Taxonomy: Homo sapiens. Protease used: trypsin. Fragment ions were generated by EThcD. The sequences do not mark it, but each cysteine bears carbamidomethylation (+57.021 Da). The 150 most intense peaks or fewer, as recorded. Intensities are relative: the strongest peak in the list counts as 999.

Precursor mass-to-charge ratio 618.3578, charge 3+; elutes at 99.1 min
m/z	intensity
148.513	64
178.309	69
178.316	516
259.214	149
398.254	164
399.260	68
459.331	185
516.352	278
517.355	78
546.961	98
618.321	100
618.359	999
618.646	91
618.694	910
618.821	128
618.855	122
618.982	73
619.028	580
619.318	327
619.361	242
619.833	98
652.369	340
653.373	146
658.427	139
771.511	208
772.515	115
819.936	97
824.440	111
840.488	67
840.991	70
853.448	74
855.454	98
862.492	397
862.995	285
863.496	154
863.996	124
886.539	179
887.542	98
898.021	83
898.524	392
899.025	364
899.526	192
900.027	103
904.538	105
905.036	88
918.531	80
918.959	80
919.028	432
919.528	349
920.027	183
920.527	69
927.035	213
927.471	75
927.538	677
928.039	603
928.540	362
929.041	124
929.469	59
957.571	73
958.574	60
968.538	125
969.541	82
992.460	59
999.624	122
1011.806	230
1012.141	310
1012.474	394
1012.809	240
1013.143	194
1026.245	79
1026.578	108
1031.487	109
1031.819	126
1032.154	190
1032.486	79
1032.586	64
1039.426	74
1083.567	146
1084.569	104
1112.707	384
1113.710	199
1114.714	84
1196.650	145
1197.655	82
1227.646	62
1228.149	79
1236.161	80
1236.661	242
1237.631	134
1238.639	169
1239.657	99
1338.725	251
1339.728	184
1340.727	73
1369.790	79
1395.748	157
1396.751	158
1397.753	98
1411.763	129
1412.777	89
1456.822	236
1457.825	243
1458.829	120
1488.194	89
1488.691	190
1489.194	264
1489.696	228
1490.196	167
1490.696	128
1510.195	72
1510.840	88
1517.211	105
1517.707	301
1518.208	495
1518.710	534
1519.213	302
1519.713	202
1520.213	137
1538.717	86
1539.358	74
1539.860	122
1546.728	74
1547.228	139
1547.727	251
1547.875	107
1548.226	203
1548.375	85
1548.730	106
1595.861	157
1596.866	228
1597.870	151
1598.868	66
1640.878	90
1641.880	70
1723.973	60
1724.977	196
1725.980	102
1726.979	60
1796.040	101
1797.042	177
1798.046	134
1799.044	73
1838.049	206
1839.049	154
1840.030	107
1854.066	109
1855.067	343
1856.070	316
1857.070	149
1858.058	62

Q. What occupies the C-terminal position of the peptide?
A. It is lysine (K).

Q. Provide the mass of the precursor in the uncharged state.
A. 1852.052 Da, obtained as 3 × (m/z − 1.00728).

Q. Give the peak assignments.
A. 259.214 (c2); 398.254 (z4); 399.260 (z4+1); 459.331 (c4); 516.352 (c5); 517.355 (c5 iso1); 618.359 (p^3); 618.694 (p^3 iso1); 658.427 (c7); 771.511 (c8); 772.515 (c8 iso1); 855.454 (z8); 862.492 (c17^2); 862.995 (c17^2 iso1); 863.496 (c17^2 iso2); 863.996 (c17^2 iso3); 886.539 (c9); 887.542 (c9 iso1); 927.035 (p^2); 968.538 (z9); 969.541 (z9+1); 999.624 (c10); 1083.567 (z10); 1084.569 (z10+1); 1112.707 (c11); 1113.710 (c11 iso1); 1114.714 (c11 iso2); 1196.650 (z11); 1197.655 (z11+1); 1338.725 (z13); 1339.728 (z13+1); 1340.727 (z13+1 iso1); 1369.790 (c13); 1395.748 (z14); 1396.751 (z14+1); 1397.753 (z14+1 iso1); 1411.763 (y14); 1412.777 (y14 iso1); 1456.822 (c14); 1457.825 (c14 iso1); 1458.829 (c14 iso2); 1510.840 (y15); 1595.861 (z16); 1596.866 (z16+1); 1597.870 (z16+1 iso1); 1598.868 (z16+1 iso2); 1723.973 (c17); 1724.977 (z17+1); 1725.980 (z17+1 iso1); 1726.979 (z17+1 iso2)

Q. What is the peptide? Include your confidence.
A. LKTVGAALDILCPSGPIK
Match confidence: confident, 99%

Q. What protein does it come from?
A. Beta-galactosidase (GLB1, P16278), residues 382 to 399.

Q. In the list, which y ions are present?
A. y14 and y15.

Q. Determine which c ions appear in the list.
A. c2, c4, c5, c7, c8, c9, c10, c11, c13, c14 and c17.

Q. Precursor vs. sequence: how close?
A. theoretical_mz=618.3570; error=+1.3 ppm.